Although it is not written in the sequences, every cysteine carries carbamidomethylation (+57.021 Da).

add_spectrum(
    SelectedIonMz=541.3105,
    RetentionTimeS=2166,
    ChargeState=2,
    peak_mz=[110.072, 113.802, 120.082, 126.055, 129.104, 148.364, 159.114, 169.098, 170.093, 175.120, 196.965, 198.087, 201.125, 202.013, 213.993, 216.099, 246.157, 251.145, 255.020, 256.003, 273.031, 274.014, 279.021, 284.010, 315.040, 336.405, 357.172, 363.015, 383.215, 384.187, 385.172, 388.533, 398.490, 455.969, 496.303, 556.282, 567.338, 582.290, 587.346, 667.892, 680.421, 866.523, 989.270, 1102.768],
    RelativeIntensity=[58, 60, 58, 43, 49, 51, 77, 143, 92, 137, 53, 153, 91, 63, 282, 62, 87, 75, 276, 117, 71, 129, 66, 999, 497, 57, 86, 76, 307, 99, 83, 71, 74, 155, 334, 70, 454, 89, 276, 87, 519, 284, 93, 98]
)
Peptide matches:
- QSSVLAIHAR, 0.99
Mods: none; Theoretical neutral mass: 1080.6040 Da; Protein match: Zinc finger protein 768 (ZNF768, Q9H5H4); Residues whose order the peaks leave open: Q1-S2, S3-V4
Peak annotations:
- 110.072: Imm-H
- 175.120: y1
- 198.087: b2-18
- 216.099: b2
- 246.157: y2
- 383.215: y3
- 384.187: b4-18
- 385.172: b4-17
- 496.303: y4
- 567.338: y5
- 680.421: y6
- 866.523: y8

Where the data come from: Biological source: Homo sapiens. Dissociation method: HCD.